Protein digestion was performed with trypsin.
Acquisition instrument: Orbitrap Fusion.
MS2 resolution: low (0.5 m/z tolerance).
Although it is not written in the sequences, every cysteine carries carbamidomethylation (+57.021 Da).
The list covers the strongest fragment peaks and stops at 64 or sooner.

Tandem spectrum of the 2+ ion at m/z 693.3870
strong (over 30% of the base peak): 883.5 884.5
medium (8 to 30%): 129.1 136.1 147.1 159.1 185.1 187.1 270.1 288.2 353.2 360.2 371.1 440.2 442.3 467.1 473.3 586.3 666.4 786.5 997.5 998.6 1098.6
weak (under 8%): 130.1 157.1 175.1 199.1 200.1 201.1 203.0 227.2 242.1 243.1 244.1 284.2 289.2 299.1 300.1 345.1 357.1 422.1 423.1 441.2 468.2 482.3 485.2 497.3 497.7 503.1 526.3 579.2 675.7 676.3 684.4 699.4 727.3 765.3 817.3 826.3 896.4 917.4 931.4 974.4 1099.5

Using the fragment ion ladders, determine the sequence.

The precursor at m/z 693.3870 with charge 2+ has a neutral mass of 1384.759 Da.

y ions read from the C-terminal end; the starting point is water plus a proton (19.018):
y1 147.1: +128.1 = K/Q
y3 289.2: +142.1 = perhaps A + A
y4 360.2: +71.0 = A
y5 473.3: +113.1 = L/I
y6 586.3: +113.0 = L/I
y7 699.4: +113.1 = L/I
y8 786.5: +87.1 = S
y9 883.5: +97.0 = P
y10 997.5: +114.0 = N
y11 1098.6: +101.1 = T
Subtracting the last y ion from MH+: 287.2 = perhaps M + R, or T + W (order unknown)

b series from the N-terminal end, starting value H+ (1.007):
b 187.1: +186.1 = perhaps W, or A + D, or E + G, or S + V (order unknown)
b 288.2: +101.1 = T
b 503.1: +214.9 = perhaps K/Q + S, or N + T (order unknown)

These steps get as far as [186.1]TTNPSLLLA[142.1](K/Q), leaving the gaps open. L is written for L/I.

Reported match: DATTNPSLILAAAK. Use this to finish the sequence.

186.1 = DA (calculated 186.064)
142.1 = AA (calculated 142.074)
The peptide's calculated mass is 1384.756 Da.

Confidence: almost certain
Ions assigned: {"y9": 883.5, "y9 iso1": 884.5, "y10": 997.5, "b2": 187.1, "b4-H2O": 371.1, "y11": 1098.6, "b3": 288.2, "y10 iso1": 998.6, "y8": 786.5, "y9(2+)": 442.3, "y4": 360.2, "a2": 159.1, "y1": 147.1, "b3-H2O": 270.1, "y6": 586.3, "y5": 473.3, "y1-H2O": 129.1, "y3": 289.2, "y2-NH3": 201.1, "y11 iso1": 1099.5, "b9-NH3": 896.4, "b5-H2O": 485.2, "y7": 699.4, "precursor-H2O(2+)": 684.4, "b5": 503.1}